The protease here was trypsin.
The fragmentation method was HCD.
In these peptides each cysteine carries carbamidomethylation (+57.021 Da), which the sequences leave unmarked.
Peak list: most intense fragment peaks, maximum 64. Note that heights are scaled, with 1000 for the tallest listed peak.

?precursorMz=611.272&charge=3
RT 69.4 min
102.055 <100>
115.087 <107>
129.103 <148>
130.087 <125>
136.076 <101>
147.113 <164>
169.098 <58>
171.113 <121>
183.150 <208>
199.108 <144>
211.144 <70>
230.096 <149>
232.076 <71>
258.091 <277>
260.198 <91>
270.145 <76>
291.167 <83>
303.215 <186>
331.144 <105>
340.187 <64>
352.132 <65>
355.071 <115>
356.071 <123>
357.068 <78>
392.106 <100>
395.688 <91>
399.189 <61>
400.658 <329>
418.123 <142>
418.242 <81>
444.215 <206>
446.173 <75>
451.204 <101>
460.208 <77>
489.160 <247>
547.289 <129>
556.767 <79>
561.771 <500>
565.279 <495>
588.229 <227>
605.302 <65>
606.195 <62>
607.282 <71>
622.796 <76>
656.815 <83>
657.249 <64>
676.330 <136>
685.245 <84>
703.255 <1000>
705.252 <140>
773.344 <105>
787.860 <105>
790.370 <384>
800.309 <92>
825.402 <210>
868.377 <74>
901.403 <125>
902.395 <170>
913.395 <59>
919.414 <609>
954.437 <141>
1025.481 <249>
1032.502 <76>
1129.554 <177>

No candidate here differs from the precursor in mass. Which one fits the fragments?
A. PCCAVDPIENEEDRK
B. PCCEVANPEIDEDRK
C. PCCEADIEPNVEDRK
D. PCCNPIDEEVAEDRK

Answer: A (PCCAVDPIENEEDRK).

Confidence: very strong, 99%
Fragment matches: 147.113 [y1], 303.215 [y2], 418.242 [y3], 547.289 [y4], 676.330 [y5], 790.370 [y6], 395.688 [y6^2], 919.414 [y7], 460.208 [y7^2], 1032.502 [y8], 1129.554 [y9], 565.279 [y9^2], 622.796 [y10^2], 787.860 [y13^2], 258.091 [b2], 418.123 [b3], 489.160 [b4], 588.229 [b5], 703.255 [b6], 800.309 [b7], 913.395 [b8], 129.103 [y1-18], 130.087 [y1-17], 773.344 [y6-17], 901.403 [y7-18], 902.395 [y7-17], 451.204 [y7-18^2], 556.767 [y9-17^2], 685.245 [b6-18], 230.096 [a2], 171.113 [internal-AV], 183.150 [internal-PI-28], 211.144 [internal-PI], 232.076 [internal-CA], 331.144 [internal-CAV], 340.187 [internal-PIE], 392.106 [internal-CCA], 446.173 [internal-CAVD], 102.055 [immonium E]